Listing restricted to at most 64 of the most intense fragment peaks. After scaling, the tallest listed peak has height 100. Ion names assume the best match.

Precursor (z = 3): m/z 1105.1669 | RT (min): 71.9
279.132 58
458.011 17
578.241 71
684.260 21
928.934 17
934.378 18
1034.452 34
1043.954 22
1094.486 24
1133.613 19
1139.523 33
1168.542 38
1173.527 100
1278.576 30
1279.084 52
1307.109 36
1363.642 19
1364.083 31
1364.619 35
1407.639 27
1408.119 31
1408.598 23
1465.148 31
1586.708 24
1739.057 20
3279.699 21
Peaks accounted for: y2 279.132, y5 578.241, y14 1586.708, y17^2 928.934, y19^2 1043.954, y20^2 1094.486, y22^2 1173.527, y24^2 1278.576, y25^2 1307.109, y27^2 1407.639, b7-NH3 684.260, y24^2 iso1 1279.084
Sequence: AAENNSNGPIGTTETAQAAQQAEKESHPSDPY
Reliability: 0.90
Not ruled out: none
Modified residues: none; Elemental formula: C136H209N41O56; Organism: Bacillus atrophaeus; Stretches of unproven order: A1-N5, S6-N7, P9-I10, G11-T12, E14-T15, A16-A18, A19-H27, P28-D30, P31-Y32

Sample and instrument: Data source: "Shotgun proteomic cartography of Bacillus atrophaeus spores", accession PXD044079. Organism(s): Bacillus atrophaeus ATCC 9372. The sample: strain: ATCC 9372; material: spores; extract: SDS-PAGE single band, trypsin digest. The digesting enzyme was trypsin. The mass spectrometer used for acquisition was Q Exactive HF.